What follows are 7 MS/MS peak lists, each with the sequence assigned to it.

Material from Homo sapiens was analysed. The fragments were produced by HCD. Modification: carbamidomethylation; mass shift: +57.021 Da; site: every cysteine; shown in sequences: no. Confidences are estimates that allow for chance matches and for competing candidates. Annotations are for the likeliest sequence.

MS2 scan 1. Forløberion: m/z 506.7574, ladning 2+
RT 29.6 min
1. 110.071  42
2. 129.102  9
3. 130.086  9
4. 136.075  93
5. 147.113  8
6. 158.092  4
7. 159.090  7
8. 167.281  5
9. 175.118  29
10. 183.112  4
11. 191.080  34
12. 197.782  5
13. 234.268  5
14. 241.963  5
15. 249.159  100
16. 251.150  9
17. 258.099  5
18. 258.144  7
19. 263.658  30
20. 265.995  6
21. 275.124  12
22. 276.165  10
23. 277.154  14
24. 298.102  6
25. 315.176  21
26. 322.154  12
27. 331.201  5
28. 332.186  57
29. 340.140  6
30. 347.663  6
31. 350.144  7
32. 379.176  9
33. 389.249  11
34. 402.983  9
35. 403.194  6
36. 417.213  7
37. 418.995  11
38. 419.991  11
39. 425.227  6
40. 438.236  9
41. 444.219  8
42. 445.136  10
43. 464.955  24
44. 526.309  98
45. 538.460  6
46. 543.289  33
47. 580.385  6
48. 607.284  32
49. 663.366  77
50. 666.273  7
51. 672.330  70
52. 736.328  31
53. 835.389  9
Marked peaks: y1 175.118, y2 276.165, y3 389.249, y4 526.309, y4++ 263.658, y5 663.366, y5++ 332.186, y6++ 425.227, y1-NH3 158.092, a2 322.154, internal HI 251.150, internal HH 275.124, imm. H 110.071, imm. Y 136.075, imm. W 159.090
Proposed sequence: YWHHITR [99%]
Modified residues: none | Precursor mass error: -3.6 ppm | Intensity explained: 47% | Bonds covered: 6 of 6

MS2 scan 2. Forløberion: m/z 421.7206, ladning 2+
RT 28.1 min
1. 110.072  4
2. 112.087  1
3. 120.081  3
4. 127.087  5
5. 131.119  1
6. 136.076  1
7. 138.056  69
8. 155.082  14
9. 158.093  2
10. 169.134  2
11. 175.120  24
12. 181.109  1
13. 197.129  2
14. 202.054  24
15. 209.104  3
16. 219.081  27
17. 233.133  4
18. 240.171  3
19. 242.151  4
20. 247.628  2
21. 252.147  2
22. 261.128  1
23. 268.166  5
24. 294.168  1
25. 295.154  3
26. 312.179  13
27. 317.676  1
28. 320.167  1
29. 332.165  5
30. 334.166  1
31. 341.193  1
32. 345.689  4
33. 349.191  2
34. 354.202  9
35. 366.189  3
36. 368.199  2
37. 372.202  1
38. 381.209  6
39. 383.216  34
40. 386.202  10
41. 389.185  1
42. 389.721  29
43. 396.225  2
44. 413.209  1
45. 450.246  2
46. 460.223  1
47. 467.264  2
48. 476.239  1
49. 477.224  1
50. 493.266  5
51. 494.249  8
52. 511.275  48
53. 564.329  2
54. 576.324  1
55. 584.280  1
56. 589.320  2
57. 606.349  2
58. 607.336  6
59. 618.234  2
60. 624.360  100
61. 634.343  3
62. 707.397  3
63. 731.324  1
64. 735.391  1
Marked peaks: y1 175.120, y2 312.179, y3 383.216, y4 511.275, y5 624.360, y6++ 386.202, b2 219.081, b3 332.165, b4 460.223, y1-NH3 158.093, y2-H2O 294.168, y2-NH3 295.154, y3-NH3 366.189, y4-H2O 493.266, y4-NH3 494.249, y4-NH3++ 247.628, y5-NH3 607.336, y6-CH4SO 707.397, y6-CH4SO++ 354.202, b2-CH4SO 155.082, b3-CH4SO 268.166, b4-CH4SO 396.225, b5-CH4SO 467.264, parent-CH4SO++ 389.721, parent-NH3++ 413.209, internal AH-CO 181.109, internal AH 209.104, internal M(ox)L-CO 233.133, internal LQ 242.151, internal M(ox)L 261.128, internal M(ox)LQ 389.185, internal LQAH 450.246, imm. H 110.072, imm. R-NH3 112.087
Proposed sequence: AM(ox)LQAHR [99%]
Modified residues: oxidation on M2 | Precursor mass error: +4.5 ppm | Intensity explained: 71% | Bonds covered: 6 of 6

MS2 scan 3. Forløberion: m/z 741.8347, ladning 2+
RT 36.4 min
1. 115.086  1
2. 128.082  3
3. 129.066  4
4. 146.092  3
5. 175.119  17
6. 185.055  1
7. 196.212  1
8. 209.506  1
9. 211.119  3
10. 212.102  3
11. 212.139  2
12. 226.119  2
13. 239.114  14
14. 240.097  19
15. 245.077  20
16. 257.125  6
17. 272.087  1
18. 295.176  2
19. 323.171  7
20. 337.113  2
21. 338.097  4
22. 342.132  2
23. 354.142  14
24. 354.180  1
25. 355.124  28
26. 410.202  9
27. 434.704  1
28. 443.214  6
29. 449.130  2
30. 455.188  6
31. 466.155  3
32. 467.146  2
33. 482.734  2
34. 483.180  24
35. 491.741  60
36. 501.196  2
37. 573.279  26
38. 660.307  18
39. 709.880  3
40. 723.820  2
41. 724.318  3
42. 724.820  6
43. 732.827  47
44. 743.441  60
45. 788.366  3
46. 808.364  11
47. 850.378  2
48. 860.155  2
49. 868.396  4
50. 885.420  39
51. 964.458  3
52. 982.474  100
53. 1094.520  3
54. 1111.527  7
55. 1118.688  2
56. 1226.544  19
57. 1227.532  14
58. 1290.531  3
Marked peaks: y1 175.119, y4 573.279, y5 660.307, y6 788.366, y7 885.420, y7++ 443.214, y8 982.474, y8++ 491.741, y10 1226.544, b2 257.125, b4 501.196, y7-NH3 868.396, y7-NH3++ 434.704, y8-H2O 964.458, y8-H2O++ 482.734, b2-H2O 239.114, b2-NH3 240.097, b3-H2O 354.142, b3-NH3 355.124, b4-H2O 483.180, b11-H2O 1290.531, parent-H2O++ 732.827, internal PQ 226.119, internal DE 245.077, internal PPQ 323.171, internal DEP 342.132, internal PPQS 410.202
Proposed sequence: QQDEPPQSPWDR [99%]
Modified residues: none | Precursor mass error: +0.9 ppm | Intensity explained: 76% | Bonds covered: 7 of 11

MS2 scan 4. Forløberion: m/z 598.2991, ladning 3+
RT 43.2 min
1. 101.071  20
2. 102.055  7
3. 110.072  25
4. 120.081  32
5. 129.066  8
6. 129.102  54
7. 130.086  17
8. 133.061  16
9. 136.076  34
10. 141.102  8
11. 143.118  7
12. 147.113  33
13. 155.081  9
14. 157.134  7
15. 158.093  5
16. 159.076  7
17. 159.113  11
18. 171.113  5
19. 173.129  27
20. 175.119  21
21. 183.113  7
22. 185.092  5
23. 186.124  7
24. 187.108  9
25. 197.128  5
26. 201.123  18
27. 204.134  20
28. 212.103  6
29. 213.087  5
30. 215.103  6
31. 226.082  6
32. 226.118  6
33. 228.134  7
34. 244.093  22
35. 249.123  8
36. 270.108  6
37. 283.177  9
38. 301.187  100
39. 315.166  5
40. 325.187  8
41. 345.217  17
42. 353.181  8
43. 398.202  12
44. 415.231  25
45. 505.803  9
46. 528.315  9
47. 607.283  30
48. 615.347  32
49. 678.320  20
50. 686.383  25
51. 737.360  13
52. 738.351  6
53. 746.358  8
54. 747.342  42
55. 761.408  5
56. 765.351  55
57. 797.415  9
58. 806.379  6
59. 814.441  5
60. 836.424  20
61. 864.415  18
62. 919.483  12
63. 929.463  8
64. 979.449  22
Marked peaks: y1 147.113, y2 204.134, y3 301.187, y4 415.231, y5 528.315, y6 615.347, y7 686.383, y8 814.441, y9 929.463, b5 607.283, b6 678.320, b7 765.351, b8 864.415, b9 979.449, y1-H2O 129.102, y1-NH3 130.086, y2-H2O 186.124, y2-NH3 187.108, y3-H2O 283.177, y4-NH3 398.202, y8-NH3 797.415, b7-H2O 747.342, a7 737.360, a8 836.424, internal PG 155.081, internal AS 159.076, internal SI-CO 173.129, internal SI-H2O 183.113, internal SI 201.123, internal NP 212.103, internal VD 215.103, internal IN 228.134, internal DQ 244.093, internal SIN 315.166, internal INP 325.187, imm. Q 101.071, imm. F 120.081
Proposed sequence: STRFDASVDQASINPGK [99%]
Modified residues: none | Precursor mass error: +0.2 ppm | Intensity explained: 74% | Bonds covered: 12 of 16

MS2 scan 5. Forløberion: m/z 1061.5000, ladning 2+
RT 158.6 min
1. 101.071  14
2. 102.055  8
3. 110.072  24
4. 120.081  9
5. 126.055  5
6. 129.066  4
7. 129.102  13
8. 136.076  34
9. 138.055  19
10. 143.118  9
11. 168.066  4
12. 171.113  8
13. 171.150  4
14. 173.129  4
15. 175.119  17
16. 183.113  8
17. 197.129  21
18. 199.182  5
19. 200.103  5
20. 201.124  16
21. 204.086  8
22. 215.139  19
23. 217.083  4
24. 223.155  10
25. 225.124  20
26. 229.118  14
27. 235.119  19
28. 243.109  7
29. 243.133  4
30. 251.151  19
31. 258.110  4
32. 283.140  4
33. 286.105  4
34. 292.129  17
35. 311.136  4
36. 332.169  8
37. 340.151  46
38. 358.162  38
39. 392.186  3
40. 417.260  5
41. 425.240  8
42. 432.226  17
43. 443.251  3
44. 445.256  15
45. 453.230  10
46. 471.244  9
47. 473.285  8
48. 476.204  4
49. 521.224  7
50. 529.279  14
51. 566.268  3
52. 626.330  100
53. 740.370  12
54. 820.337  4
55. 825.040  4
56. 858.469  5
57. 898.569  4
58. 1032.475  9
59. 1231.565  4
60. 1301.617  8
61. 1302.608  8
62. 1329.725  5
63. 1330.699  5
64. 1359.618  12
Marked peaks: y3 432.226, y4 529.279, y5 626.330, y6 740.370, y8 1032.475, y10 1231.565, y11 1302.608, y12 1359.618, b2 243.133, b3 358.162, b4 471.244, b2-H2O 225.124, b3-H2O 340.151, b4-H2O 453.230, a1 102.055, a2 215.139, a4 443.251, internal GA 129.066, internal AQ 200.103, internal ID-CO 201.124, internal HI-CO 223.155, internal ID 229.118, internal PH 235.119, internal HI 251.151, internal YQ 292.129, internal PPH 332.169, internal PPHI 445.256, imm. Q 101.071, imm. H 110.072, imm. Y 136.076
Proposed sequence: EIDLYQGAAQYENPPHIY isolated at M+1 [90%]
Modified residues: none | Intensity explained: 70% | Bonds covered: 11 of 17

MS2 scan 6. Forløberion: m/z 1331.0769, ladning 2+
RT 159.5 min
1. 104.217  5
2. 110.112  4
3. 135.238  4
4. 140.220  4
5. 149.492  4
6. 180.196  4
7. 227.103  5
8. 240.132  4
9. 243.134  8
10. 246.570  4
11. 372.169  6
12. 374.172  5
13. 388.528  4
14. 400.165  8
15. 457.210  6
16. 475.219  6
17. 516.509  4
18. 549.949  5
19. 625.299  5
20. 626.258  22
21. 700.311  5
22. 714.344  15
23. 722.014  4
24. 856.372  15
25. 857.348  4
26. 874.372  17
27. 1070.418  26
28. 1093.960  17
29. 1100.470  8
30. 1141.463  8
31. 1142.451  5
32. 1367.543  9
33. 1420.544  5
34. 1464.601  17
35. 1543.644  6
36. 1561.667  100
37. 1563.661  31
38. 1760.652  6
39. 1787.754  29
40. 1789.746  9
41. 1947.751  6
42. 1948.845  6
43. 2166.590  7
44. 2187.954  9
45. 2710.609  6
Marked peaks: y9 1070.418, y10 1141.463, y12 1367.543, y13 1464.601, y14 1561.667, y16 1787.754, y17 1947.751, y20++ 1093.960, b2 243.134, b3 374.172, b4 475.219, b7 714.344, b8 874.372, b10 1100.470, y14-H2O 1543.644, b4-H2O 457.210, b6-H2O 625.299, b8-H2O 856.372, internal PE 227.103, internal PAA 240.132, internal PAAC 400.165, internal PAACPE 626.258
Proposed sequence: ELMTPAACPEPPPEAPTEDDHDEL [90%]
Modified residues: only the fixed ones | Precursor mass error: +5.0 ppm | Intensity explained: 70% | Bonds covered: 10 of 23

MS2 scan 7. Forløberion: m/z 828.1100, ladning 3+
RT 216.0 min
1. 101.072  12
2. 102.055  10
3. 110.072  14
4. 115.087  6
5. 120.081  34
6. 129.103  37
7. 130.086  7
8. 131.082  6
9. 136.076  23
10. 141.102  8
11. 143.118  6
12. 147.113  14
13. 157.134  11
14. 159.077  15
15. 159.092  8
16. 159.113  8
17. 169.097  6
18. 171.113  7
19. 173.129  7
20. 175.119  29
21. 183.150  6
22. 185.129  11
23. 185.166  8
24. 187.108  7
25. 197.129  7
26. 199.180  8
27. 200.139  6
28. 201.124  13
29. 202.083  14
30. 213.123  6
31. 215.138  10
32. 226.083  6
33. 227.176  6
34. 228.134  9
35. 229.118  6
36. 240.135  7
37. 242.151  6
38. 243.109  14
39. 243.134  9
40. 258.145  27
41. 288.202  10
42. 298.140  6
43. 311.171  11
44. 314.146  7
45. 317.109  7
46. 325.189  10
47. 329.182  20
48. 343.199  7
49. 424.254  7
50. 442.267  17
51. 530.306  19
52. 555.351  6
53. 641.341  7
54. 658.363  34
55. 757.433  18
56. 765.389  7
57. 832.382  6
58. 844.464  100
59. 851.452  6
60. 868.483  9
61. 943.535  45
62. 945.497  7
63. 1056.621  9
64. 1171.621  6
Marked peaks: y1 175.119, y2 288.202, y4 530.306, y5 658.363, y6 757.433, y7 844.464, y8 943.535, y9 1056.621, b2 159.077, b3 258.145, b4 329.182, b5 442.267, b6 555.351, b9 868.483, y5-NH3 641.341, b3-H2O 240.135, b4-H2O 311.171, b5-H2O 424.254, a2 131.082, internal AV-CO 143.118, internal AL-CO 157.134, internal VS-CO 159.113, internal VS-H2O 169.097, internal AV 171.113, internal AL 185.129, internal VS 187.108, internal LL-CO 199.180, internal LN-CO 200.139, internal DL-CO 201.124, internal SN 202.083, internal LE-CO 215.138, internal LL 227.176, internal LN 228.134, internal DL 229.118, internal QL 242.151, internal NQ 243.109, internal LE 243.134, internal NQA 314.146, internal SND 317.109, imm. Q 101.072, imm. E 102.055
Proposed sequence: SAVALLNQALESNDLVSVQNQLR [99%]
Modified residues: none | Precursor mass error: -4.2 ppm | Intensity explained: 71% | Bonds covered: 14 of 22